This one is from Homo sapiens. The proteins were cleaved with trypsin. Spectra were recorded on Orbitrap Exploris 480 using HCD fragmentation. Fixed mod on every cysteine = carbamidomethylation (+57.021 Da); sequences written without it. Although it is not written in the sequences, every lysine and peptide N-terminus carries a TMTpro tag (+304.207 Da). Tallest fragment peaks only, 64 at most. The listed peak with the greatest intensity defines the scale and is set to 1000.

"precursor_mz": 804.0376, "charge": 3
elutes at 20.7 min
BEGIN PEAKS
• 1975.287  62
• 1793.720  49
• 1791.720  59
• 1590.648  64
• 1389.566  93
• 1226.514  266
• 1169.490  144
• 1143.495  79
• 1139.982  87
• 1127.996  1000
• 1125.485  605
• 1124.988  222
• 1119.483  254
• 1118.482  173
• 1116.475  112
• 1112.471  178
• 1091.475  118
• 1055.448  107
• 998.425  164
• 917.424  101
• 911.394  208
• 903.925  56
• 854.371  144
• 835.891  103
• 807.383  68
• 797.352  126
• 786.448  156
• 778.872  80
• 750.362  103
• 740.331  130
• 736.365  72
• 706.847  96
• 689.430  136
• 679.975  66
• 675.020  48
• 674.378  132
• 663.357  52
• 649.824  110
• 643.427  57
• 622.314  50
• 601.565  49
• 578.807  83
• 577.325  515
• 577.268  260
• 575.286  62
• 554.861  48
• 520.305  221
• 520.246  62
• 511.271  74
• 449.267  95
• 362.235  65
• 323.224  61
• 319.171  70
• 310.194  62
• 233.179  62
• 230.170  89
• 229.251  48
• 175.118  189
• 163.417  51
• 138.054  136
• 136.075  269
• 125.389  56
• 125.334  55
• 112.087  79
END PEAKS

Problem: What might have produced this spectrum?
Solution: GSR[+14.0157]GGSGGSYGGGGSGGGYGGGSGSR
How sure: fairly high, 90%

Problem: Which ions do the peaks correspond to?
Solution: {"175.118": "y1", "319.171": "y3", "520.246": "y6", "577.268": "y7", "740.331": "y8", "797.352": "y9", "854.371": "y10", "911.394": "y11", "998.425": "y12", "1055.448": "y13", "1112.471": "y14", "1169.490": "y15", "1226.514": "y16", "1389.566": "y17", "1590.648": "y20", "1791.720": "y23", "362.235": "b1", "449.267": "b2", "310.194": "b3++", "511.271": "b9++", "649.824": "b12++", "706.847": "b14++", "750.362": "b15++", "778.872": "b16++", "807.383": "b17++", "835.891": "b18++", "917.424": "b19++", "112.087": "imm(R-NH3)", "136.075": "imm(Y)"}

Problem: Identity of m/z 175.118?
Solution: For m/z 175.118, the assignment is y1: the last residue (R), charge 1+.

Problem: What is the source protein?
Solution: Keratin, type I cytoskeletal 9 (KRT9, P35527), residues 488 to 513.

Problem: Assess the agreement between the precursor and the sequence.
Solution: The m/z should be 804.0399 in theory, so the error is -2.8 ppm.